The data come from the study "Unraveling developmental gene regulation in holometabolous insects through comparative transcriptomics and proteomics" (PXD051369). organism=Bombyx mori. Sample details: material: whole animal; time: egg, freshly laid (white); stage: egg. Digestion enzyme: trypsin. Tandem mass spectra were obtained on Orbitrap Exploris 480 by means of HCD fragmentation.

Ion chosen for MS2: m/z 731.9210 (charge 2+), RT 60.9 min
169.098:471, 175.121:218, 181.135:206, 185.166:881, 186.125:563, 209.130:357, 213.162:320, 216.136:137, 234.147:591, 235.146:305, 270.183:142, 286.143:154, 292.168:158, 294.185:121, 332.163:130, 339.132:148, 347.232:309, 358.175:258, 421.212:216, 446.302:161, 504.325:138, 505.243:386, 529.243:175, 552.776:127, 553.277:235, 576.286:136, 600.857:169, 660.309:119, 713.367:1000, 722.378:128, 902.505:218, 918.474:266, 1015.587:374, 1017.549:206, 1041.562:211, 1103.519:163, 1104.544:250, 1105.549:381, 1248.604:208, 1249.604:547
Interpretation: VYK(+57.02)LENNVVLSK - moderate, 75%
Peaks accounted for:
ion	m/z
y2	234.147
y3	347.232
y4	446.302
y8	902.505
y9	1015.587
y10++	600.857
b7	918.474
b8	1017.549
y2-H2O	216.136
a2	235.146